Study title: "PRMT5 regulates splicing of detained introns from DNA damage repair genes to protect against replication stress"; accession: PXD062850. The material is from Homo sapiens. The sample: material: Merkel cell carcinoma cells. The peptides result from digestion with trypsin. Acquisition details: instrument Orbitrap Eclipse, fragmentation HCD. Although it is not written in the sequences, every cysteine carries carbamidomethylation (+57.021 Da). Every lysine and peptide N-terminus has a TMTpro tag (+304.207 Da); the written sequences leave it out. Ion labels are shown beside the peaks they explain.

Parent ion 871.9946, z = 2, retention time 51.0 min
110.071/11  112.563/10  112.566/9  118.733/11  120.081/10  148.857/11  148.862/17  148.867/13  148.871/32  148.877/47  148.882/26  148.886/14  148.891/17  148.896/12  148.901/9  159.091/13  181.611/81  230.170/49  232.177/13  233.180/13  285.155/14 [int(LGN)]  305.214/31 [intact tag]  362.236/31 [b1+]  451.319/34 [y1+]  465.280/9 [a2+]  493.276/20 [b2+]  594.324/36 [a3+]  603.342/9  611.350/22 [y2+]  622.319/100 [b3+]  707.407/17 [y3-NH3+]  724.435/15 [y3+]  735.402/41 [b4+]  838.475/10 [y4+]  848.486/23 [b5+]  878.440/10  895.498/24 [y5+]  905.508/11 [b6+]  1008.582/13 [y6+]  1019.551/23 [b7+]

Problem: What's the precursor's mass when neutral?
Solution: 1741.975 Da, from (m/z − 1.00728) × 2.

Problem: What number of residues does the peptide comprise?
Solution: 10 residues long.

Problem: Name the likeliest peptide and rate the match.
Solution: {"GMEILGNLCK": "very high, 99%"}